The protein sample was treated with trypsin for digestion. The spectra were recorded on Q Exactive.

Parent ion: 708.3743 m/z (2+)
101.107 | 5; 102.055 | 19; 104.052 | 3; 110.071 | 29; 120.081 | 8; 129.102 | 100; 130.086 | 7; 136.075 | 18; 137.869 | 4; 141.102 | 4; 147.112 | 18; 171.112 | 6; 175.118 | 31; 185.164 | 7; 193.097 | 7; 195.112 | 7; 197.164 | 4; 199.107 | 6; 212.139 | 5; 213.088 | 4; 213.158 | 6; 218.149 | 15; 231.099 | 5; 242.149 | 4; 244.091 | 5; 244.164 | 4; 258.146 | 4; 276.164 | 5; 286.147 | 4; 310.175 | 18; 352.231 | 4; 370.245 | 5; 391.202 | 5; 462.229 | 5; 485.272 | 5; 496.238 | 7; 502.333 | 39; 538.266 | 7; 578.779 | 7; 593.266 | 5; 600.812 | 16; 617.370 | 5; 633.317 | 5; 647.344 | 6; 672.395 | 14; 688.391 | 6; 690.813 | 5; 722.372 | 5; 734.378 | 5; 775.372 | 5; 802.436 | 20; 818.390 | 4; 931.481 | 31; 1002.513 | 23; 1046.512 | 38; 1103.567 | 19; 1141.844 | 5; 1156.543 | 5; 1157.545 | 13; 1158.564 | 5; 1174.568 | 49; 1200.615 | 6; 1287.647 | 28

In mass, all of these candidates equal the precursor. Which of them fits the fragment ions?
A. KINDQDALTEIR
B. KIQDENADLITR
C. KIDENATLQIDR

B; KIQDENADLITR. In terms of matched b and y ions, the counts are 3 for A, 12 for B and 3 for C.

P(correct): 0.99
Peaks accounted for:
mz,ion
101.11,a1
102.06,immonium E
175.12,y1
276.16,y2
352.23,b3-H2O
370.25,b3
391.20,b7-H2O^2+
485.27,b4
502.33,y4
578.78,y10-H2O^2+
617.37,y5
688.39,y6
802.44,y7
931.48,y8
1046.51,y9
1156.54,y10-H2O
1157.55,y10-NH3
1174.57,y10
1287.65,y11